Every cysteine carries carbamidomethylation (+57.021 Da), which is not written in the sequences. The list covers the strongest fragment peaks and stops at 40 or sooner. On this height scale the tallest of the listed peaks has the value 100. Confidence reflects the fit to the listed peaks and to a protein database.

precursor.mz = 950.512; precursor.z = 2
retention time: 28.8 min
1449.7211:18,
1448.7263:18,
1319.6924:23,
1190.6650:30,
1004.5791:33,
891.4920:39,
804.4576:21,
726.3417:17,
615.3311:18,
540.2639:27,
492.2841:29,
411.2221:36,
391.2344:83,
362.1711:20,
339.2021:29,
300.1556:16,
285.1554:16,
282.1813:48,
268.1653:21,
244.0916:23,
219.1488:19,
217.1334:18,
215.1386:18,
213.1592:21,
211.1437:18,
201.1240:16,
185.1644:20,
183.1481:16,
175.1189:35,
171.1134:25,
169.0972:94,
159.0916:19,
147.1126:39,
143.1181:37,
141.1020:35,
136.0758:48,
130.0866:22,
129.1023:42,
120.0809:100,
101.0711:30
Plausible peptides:
* GIPALEEWLSGALATPFK 0.99
Formula: C90H138N20O25 | Matched intensity: 76% | Backbone bonds with an ion: 12 of 17 | Measured neutral mass: 1899.009 Da | Residues whose order the peaks leave open: G1-I2, G11-A14, P16-F17
Ions assigned:
Imm-F 120.0809
y1-H2O 129.1023
y1-NH3 130.0866
int. PA-CO 141.1020
a2 143.1181
y1 147.1126
Imm-W 159.0916
int. PA 169.0972
b2 171.1134
int. IP-CO 183.1481
int. LS 201.1240
int. IP 211.1437
b3 268.1653
int. IPA 282.1813
b4 339.2021
y3 391.2344
int. PALE 411.2221
y4 492.2841
int. PALEE 540.2639
int. PALEEW 726.3417
y8 804.4576
y9 891.4920
y10 1004.5791
y11 1190.6650
y12 1319.6924
y13 1448.7263
y13 13C 1449.7211

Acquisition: Cleavage enzyme: trypsin. MS2 spectra: HCD, acquired on Q Exactive HF.